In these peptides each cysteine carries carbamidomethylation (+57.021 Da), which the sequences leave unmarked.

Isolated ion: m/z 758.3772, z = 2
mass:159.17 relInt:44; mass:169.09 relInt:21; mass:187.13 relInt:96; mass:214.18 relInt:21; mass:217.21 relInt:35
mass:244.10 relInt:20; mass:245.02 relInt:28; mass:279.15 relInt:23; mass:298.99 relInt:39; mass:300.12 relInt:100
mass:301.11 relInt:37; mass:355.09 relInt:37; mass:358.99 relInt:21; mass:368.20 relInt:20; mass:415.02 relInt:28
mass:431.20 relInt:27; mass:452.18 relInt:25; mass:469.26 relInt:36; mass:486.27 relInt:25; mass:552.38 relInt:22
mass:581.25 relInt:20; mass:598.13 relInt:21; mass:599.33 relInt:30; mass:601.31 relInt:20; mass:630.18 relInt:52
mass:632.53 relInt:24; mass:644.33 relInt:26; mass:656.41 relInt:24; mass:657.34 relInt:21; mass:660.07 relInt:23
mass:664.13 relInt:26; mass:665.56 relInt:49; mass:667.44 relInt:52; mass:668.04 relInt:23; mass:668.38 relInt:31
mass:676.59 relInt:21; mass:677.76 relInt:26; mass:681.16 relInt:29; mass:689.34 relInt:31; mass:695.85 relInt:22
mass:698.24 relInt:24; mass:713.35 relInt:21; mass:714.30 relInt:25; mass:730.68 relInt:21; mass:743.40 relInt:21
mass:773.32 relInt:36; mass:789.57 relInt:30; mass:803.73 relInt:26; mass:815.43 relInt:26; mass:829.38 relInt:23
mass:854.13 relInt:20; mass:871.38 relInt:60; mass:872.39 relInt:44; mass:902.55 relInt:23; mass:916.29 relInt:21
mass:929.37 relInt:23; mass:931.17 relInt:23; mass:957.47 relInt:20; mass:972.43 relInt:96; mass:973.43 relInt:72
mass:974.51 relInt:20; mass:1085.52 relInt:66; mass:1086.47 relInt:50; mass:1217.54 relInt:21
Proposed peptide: SVLMITGTDEHGQK (very high)
Mass error: -0.0 ppm
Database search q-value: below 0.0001
From protein: Methionine--tRNA ligase (metG, Q114L1)
Location: 48-61
Ion assignments:
469.26 → y4
713.35 → y6
871.38 → y8
972.43 → y9
1085.52 → y10
665.56 → y12²⁺
187.13 → b2
300.12 → b3
431.20 → b4
452.18 → y4-NH3
581.25 → y5-NH3
169.09 → b2-H2O
159.17 → a2
973.43 → y9 M+1
1086.47 → y10 M+1

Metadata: The material is from Trichodesmium erythraeum IMS101. Sample details: strain: IMS101. Proteolysis: trypsin. Mass spectrometer: Orbitrap Fusion. Fragment masses are of low resolution, good to about 0.5 m/z.